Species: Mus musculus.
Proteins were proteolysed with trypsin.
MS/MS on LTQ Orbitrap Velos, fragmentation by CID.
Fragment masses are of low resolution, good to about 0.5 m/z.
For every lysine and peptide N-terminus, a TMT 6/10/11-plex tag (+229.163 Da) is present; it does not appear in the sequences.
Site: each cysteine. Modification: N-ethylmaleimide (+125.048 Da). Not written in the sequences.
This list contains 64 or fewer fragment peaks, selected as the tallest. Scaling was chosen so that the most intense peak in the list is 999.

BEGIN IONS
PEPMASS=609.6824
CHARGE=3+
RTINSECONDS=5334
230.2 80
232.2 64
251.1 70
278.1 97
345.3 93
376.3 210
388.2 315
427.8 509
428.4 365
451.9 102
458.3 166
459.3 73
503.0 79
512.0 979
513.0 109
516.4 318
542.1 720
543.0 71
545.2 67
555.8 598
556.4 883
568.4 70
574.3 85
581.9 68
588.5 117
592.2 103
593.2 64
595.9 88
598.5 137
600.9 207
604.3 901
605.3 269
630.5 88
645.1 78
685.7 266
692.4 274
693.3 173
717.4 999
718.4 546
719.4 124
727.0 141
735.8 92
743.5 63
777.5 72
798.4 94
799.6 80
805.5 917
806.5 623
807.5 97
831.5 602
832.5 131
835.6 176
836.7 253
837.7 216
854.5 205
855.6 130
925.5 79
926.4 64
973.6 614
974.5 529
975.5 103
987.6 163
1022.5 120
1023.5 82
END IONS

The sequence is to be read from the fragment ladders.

The precursor at m/z 609.6824 with charge 3+ has a neutral mass of 1826.025 Da.

With water plus a proton (19.018) as the starting point, the y ladder from the C-terminus reads:
y1 376.3: +357.3 = K(+229.16)
y2 604.3: +228.0 = C(+125.05)
y3 717.4: +113.1 = L/I
y4 854.5: +137.1 = H
y5 925.5: +71.0 = A
y6 1022.5: +97.0 = P
MH+ - last y ion: 804.5 = a gap, left open

With a proton (1.007) as the starting point, the b ladder from the N-terminus reads:
b 458.3: +457.3 = a gap, left open
b 545.2: +86.9 = S
b 692.4: +147.2 = F
b 805.5: +113.1 = L/I
b 973.6: +168.1 = a gap that may be A + P (this step gives no order)

Combined: {457.3}SFLPAHLCK. These steps give only the mass of each gap. L stands for leucine or isoleucine, which have the same mass.

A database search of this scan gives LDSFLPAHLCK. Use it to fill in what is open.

457.3: [+229.1629]-LD, 457.274 by calculation
Whole peptide: calculated 1826.017 Da, measured 1826.025.

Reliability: near certain
Annotation:
376.3 → y1
604.3 → y2
717.4 → y3
854.5 → y4
427.8 → y4^2
925.5 → y5
1022.5 → y6
512.0 → y6^2
568.4 → y7^2
428.4 → y8^3
685.7 → y9^2
458.3 → b2
545.2 → b3
692.4 → b4
805.5 → b5
451.9 → b6^2
973.6 → b7
555.8 → b8^2
605.3 → y2 isotope
718.4 → y3 isotope
855.6 → y4 isotope
1023.5 → y6 isotope